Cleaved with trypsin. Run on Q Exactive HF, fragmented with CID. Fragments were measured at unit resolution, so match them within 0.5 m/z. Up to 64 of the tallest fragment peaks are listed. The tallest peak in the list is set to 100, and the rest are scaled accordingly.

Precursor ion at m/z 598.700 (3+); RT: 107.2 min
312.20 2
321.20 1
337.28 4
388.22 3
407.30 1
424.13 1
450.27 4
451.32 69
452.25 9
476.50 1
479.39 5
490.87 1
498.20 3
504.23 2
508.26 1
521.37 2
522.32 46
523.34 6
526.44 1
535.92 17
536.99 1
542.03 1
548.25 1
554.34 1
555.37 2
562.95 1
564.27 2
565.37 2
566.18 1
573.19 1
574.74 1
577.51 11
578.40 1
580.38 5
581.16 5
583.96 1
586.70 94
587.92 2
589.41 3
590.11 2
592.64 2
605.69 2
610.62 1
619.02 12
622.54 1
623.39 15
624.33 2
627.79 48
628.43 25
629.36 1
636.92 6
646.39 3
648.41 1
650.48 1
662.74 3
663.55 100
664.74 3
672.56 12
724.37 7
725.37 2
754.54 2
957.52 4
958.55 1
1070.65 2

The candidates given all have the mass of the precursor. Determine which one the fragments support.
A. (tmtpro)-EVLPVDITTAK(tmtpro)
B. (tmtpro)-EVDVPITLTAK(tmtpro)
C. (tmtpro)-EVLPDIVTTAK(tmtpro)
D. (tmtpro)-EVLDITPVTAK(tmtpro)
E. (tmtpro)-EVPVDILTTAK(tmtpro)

(tmtpro)-EVLPVDITTAK(tmtpro), listed as A. Totals of matched b and y ions: 11 for A, 6 for B, 9 for C, 6 for D and 7 for E.

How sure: very strong, 99%
Fragment assignments: y1 (451.32), y2 (522.32), y3 (623.39), y3++ (312.20), y4 (724.37), b3 (646.39), b6 (957.52), b6++ (479.39), b7++ (535.92), b8++ (586.70), b9++ (636.92), b10++ (672.56), b8-H2O++ (577.51), b9-H2O++ (627.79), b10-H2O++ (663.55), y1 isotope (452.25), y2 isotope (523.34), y3 isotope (624.33), y4 isotope (725.37), b6 isotope (958.55)